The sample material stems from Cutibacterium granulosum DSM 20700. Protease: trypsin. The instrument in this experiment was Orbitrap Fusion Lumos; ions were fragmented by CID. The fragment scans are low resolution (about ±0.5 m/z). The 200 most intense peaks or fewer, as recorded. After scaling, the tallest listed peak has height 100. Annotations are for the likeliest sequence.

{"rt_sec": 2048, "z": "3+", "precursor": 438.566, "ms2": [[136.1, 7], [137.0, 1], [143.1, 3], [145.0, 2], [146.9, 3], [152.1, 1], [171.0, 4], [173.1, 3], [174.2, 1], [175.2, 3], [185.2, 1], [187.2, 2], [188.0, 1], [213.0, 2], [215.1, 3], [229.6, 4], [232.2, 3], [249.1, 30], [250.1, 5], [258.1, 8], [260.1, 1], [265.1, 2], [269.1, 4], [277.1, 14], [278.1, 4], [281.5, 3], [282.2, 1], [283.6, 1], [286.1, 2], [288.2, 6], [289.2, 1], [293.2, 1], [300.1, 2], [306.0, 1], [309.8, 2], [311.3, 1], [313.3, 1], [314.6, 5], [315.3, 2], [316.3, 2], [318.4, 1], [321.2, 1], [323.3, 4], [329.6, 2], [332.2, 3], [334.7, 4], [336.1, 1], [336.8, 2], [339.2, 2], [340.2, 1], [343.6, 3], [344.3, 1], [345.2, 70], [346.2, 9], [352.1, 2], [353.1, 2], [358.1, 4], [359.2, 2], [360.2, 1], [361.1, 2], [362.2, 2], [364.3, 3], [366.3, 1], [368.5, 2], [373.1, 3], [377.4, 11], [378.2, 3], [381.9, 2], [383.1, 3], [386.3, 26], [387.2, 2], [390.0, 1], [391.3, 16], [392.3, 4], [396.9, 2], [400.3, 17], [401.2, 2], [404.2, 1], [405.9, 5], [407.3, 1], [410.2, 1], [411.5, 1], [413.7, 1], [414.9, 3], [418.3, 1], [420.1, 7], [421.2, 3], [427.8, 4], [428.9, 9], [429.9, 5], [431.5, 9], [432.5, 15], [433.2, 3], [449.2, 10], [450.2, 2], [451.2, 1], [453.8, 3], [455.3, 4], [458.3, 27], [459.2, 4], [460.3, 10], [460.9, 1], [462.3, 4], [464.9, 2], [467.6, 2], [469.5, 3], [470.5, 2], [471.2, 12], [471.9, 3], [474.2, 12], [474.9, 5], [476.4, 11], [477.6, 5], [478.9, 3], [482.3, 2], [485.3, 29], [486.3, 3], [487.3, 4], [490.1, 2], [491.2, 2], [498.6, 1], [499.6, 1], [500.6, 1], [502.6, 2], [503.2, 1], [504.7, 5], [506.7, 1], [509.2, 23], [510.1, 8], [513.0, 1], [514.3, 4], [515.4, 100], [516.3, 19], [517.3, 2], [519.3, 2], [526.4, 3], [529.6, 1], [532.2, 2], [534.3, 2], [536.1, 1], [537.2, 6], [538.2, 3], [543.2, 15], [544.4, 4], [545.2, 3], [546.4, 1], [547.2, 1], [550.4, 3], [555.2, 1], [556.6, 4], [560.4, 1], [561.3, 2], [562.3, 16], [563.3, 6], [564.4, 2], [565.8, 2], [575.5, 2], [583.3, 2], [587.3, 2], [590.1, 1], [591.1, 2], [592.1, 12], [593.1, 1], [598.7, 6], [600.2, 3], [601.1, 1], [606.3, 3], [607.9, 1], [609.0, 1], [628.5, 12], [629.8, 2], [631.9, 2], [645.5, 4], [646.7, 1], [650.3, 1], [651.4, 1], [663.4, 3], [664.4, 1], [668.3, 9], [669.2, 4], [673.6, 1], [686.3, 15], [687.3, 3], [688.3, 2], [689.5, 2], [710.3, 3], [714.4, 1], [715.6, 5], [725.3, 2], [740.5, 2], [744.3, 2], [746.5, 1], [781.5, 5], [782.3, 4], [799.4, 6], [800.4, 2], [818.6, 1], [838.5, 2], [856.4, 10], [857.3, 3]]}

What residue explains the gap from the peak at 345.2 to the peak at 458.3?
Difference 113.1, in line with leucine or isoleucine (L/I) (residue mass 113.1).

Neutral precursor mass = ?
1312.676 Da, calculated as (m/z − 1.00728) × 3.

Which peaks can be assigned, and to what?
175.2 y1, 345.2 y3, 391.3 b7-H2O 2+, 400.3 b7 2+ or b3, 428.9 b8 2+, 432.5 p-H2O 3+, 458.3 y4, 459.2 y4 M+1, 476.4 b9-H2O 2+, 485.3 b9 2+, 515.4 y5, 516.3 y5 M+1, 592.1 y11 2+, 628.5 y6, 668.3 b6-H2O, 669.2 b6-H2O M+1, 686.3 b6, 687.3 b6 M+1, 715.6 y7, 799.4 b7, 800.4 b7 M+1, 856.4 b8, 857.3 b8 M+1

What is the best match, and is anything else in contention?
MMHQASIGLGIR [confident]

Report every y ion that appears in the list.
y1, y3, y4, y5, y6, y7 and y11.

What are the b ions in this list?
b6, b7, b8 and b9.